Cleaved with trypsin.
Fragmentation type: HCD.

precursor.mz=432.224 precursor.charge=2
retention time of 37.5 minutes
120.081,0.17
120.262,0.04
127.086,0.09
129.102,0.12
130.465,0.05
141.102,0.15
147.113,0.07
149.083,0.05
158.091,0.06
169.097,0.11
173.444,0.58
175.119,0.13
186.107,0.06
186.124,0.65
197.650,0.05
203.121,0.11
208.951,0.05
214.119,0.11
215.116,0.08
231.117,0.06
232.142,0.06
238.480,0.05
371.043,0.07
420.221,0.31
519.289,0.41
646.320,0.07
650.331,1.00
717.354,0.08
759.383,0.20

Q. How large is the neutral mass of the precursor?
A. Take the m/z, subtract 1.00728, multiply what remains by 2, and you get 862.433 Da.

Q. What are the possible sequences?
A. NVMVSTGR [99%]

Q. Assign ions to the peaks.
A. y(1)-NH3 at 158.091; y(1) at 175.119; a(2) at 186.124; int(VM-CO) at 203.121; b(2) at 214.119; y(2)-NH3 at 215.116; int(VM) at 231.117; y(2) at 232.142; y(4) at 420.221; y(5) at 519.289; y(6) at 650.331

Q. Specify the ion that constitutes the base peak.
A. The signal at m/z 650.331 is annotated y(6): the last 6 residues (MVSTGR), charge 1+.